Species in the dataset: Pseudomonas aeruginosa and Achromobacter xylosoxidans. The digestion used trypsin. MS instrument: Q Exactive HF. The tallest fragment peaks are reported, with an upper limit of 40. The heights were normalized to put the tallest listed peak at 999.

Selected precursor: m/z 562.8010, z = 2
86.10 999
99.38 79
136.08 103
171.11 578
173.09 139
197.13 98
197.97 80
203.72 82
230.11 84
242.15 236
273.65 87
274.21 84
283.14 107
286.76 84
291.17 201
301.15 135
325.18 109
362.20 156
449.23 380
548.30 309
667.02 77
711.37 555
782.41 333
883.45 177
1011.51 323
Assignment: IGATAYVSASGK (confident)
Modifications: none
Calculated monoisotopic mass: 1123.5873 Da
Matched intensity: 86%
Backbone bonds with an ion: 9 of 11
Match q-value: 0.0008
From protein: Flagellin (O9570_25555, A0A9W5AC74)
Protein's organism: Alcaligenes xylosoxydans
Peak annotations:
imm L/I: 86.10
imm Y: 136.08
b2: 171.11
internal AT: 173.09
internal GAT: 230.11
b3: 242.15
y3: 291.17
internal GATA: 301.15
b4-H2O: 325.18
y4: 362.20
y5: 449.23
y6: 548.30
y7: 711.37
y8: 782.41
y9: 883.45
y11: 1011.51